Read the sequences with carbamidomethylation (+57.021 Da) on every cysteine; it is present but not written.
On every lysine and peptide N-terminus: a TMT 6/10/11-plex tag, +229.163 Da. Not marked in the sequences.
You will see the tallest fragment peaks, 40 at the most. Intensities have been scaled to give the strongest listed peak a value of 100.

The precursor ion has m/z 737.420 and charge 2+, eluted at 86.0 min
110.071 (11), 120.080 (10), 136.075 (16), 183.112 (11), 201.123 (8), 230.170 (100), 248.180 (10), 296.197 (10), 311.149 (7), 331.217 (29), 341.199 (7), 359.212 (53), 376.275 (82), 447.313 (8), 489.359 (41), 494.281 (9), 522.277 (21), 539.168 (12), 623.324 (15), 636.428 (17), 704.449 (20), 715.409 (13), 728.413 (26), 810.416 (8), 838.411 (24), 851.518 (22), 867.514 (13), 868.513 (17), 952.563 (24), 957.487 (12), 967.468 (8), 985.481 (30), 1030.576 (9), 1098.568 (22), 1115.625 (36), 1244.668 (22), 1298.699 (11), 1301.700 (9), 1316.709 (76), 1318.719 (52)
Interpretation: EYTNTFLK [very strong, 99%]
Modified residues: only the fixed ones; Formula: C63[13C]8H110N12[15N]2O19; Monoisotopic mass: 1472.8281 Da; Cleavages seen: 6 of 7; Protein match: Coagulation factor IX (F9, Q6SA95); Location: 345-352; Species: Felis catus; Stretches of unproven order: N4-T5
Peak identities:
ion	m/z
imm. F	120.080
imm. Y	136.075
intact tag	230.170
a1	331.217
b1	359.212
y1	376.275
y2	489.359
a2	494.281
b2	522.277
b3	623.324
y3	636.428
parent-H2O^2	728.413
a5	810.416
b5	838.411
y5	851.518
y6	952.563
a6	957.487
b6-H2O	967.468
b6	985.481
b7	1098.568
y7	1115.625

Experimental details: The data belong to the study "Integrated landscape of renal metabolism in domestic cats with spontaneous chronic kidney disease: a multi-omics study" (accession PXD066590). Organism(s): Felis catus. Sample details: material: kidney cortex. Peptides were produced with trypsin as the protease. Instrument = Orbitrap Fusion Lumos.